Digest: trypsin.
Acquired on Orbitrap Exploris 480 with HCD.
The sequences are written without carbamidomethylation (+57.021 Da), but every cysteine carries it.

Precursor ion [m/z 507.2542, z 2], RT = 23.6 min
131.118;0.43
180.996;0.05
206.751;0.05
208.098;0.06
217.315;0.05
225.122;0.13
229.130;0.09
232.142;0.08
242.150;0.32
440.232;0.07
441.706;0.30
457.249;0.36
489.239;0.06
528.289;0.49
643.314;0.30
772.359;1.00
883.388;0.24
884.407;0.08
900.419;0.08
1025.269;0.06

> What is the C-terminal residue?
Arginine, R.

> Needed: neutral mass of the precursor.
1012.494 Da, from (m/z − 1.00728) × 2.

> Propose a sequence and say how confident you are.
LQEDAPQGR, probability 0.99

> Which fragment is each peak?
225.12 b2-NH3+, 229.13 y4++, 232.14 y2+, 242.15 b2+, 441.71 y8-H2O++, 457.25 y4+, 528.29 y5+, 643.31 y6+, 772.36 y7+, 883.39 y8-NH3+, 900.42 y8+

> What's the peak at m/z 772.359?
Ion: y7+. m/z: 772.359. Corresponds to the last 7 residues (EDAPQGR), charge 1+.